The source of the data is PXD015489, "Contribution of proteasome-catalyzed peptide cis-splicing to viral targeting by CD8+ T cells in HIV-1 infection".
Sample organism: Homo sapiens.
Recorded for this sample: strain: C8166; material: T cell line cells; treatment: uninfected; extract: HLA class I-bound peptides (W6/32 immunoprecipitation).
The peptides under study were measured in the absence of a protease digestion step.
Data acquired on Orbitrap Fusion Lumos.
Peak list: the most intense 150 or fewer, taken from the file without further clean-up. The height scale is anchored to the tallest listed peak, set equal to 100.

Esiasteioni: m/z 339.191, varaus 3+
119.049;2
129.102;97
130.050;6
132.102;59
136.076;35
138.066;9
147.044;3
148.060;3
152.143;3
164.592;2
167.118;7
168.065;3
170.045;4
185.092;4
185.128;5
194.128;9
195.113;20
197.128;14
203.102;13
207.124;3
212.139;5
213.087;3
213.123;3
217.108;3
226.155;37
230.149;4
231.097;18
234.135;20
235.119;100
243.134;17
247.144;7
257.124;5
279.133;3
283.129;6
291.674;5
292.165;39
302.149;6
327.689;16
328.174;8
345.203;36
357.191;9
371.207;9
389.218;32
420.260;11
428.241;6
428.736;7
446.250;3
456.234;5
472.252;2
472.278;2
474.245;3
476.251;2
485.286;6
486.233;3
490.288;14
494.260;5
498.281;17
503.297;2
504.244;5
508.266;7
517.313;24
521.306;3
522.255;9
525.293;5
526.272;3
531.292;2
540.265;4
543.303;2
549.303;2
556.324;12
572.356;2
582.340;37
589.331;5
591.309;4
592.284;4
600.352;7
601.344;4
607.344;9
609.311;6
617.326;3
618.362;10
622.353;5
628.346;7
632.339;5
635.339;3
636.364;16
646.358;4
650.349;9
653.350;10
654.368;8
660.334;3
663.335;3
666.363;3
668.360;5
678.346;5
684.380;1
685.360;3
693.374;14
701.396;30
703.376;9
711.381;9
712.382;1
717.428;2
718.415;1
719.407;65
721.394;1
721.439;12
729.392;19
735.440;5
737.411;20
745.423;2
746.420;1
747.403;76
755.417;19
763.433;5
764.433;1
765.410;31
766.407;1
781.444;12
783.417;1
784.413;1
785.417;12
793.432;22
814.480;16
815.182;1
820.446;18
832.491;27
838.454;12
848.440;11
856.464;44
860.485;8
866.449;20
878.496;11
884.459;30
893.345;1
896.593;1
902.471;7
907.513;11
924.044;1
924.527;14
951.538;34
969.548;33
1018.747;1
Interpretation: HPKYKTEL (prob. 0.99)
Modified residues: none; Chemical formula: C47H74N12O13; Bond coverage: 7 of 7; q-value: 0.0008; Precursor neutral mass: 1014.551 Da; Residues the ladder does not order: none
Peak annotations: y1 at 132.102; y4 at 490.288; y5 at 653.350; y6 at 781.444; y7 at 878.496; b2 at 235.119; b4 at 526.272; b5 at 654.368; b5^2 at 327.689; b6 at 755.417; b7 at 884.459; y2-18 at 243.134; y4-18 at 472.278; y5-18 at 635.339; y6-18 at 763.433; y7-18 at 860.485; b2-18 at 217.108; b3-18 at 345.203; b4-18 at 508.266; b5-18 at 636.364; b6-18 at 737.411; b7-18 at 866.449; a2 at 207.124; a4 at 498.281; a7 at 856.464; int(PKY) at 389.218; int(KYK) at 420.260; int(PKYK) at 517.313; int(KYKT) at 521.306; int(YKTE) at 522.255; int(PKYKT) at 618.362; int(PKYKTE) at 747.403; imm(Y) at 136.076; y6-18 M+1 at 764.433